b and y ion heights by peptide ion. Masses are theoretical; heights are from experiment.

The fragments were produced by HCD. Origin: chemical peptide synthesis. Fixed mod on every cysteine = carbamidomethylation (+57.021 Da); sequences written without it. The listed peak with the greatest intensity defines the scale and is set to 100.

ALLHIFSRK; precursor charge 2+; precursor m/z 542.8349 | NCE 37
147.113,7 y1
185.128,43 b2
298.213,3 b3
303.214,3 y2
390.246,11 y3
394.232,76 y6²⁺
435.271,22 b4
450.774,18 y7²⁺
469.782,2 b8²⁺
507.316,5 y8²⁺
537.314,77 y4
548.355,5 b5
650.398,100 y5
787.457,57 y6
900.541,20 y7

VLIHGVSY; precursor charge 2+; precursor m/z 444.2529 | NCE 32
182.081,100 y1
213.160,18 b2
269.113,51 y2
463.303,12 b4
520.324,51 b5
562.262,22 y5
619.393,23 b6
675.346,15 y6
706.425,13 b7
788.430,10 y7

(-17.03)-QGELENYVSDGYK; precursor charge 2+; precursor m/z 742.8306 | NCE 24
147.113,14 y1
298.103,23 b3
310.176,4 y2
367.198,12 y3
411.187,54 b4
482.225,12 y4
540.230,36 b5
569.257,83 y5
594.283,15 y10²⁺
654.273,17 b6
668.325,67 y6
817.336,62 b7
831.388,43 y7
916.405,9 b8
945.431,100 y8
1074.474,47 y9

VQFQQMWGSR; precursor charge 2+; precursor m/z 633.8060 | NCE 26
175.119,3 y1
228.134,55 b2
262.151,3 y2
319.172,18 y3
375.203,9 b3
503.261,3 b4
505.252,18 y4
520.243,11 y8²⁺
584.272,9 y9²⁺
631.320,3 b5
636.292,16 y5
762.360,2 b6
764.351,26 y6
892.409,27 y7
948.440,2 b7
1039.478,100 y8
1167.536,2 y9

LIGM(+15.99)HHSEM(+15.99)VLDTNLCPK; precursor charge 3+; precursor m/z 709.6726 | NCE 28
147.113,17 y1
227.175,23 b2
244.166,45 y2
284.197,2 b3
404.196,22 y3
431.232,4 b4
461.216,27 b8²⁺
517.280,9 y4
534.734,89 b9²⁺
568.291,3 b5
584.268,64 b10²⁺
631.323,13 y5
640.810,21 b11²⁺
698.323,31 b12²⁺
705.350,4 b6
732.371,40 y6
748.847,4 b13²⁺
780.363,9 y13²⁺
805.869,8 b14²⁺
847.398,91 y7
848.893,13 y14²⁺
862.411,13 b15²⁺
942.426,17 b16²⁺
950.921,100 y16²⁺
960.482,57 y8
1007.463,13 y17²⁺
1059.550,18 y9
1068.460,5 b9
1167.529,5 b10
1280.613,4 b11

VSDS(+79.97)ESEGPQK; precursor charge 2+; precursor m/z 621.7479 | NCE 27
147.113,39 y1
187.108,72 b2
302.135,15 b3
372.224,19 y3
429.246,86 y4
528.698,21 y9²⁺
558.288,34 y5
572.214,100 y10²⁺
645.320,76 y6
774.363,25 y7
814.250,13 b7
941.361,44 y8
1056.388,72 y9
1096.383,13 b10
1143.420,84 y10